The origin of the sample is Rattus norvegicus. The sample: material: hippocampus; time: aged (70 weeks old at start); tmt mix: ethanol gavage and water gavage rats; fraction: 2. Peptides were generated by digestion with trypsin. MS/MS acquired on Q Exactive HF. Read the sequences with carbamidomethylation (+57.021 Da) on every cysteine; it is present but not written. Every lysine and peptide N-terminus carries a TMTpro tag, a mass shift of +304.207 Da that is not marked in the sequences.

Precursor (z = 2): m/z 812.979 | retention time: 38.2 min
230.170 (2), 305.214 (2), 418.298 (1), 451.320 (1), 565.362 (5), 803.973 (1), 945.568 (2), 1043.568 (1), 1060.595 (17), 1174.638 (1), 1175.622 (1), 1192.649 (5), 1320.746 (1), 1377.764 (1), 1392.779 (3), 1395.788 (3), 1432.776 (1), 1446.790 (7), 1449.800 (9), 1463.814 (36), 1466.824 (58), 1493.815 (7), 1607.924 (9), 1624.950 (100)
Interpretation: LLREEDNK
P(correct): 90%
Mods: only the fixed ones
Formula: C58[13C]14H123N15[15N]4O22
Share of listed intensity explained: 48%
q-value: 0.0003
From protein: Small ArfGAP 1 (Smap1, A0ABK0L9X6)
Protein positions: 126-133
Species: Rattus norvegicus
Precursor neutral mass: 1623.943 Da
Order taken from the database: L2-E5
Assignments: {"305.214": "intact tag", "418.298": "b1", "451.320": "y1", "565.362": "y2", "803.973": "precursor-H2O++", "945.568": "b5", "1043.568": "b6-NH3", "1060.595": "b6", "1174.638": "b7", "1624.950": "precursor"}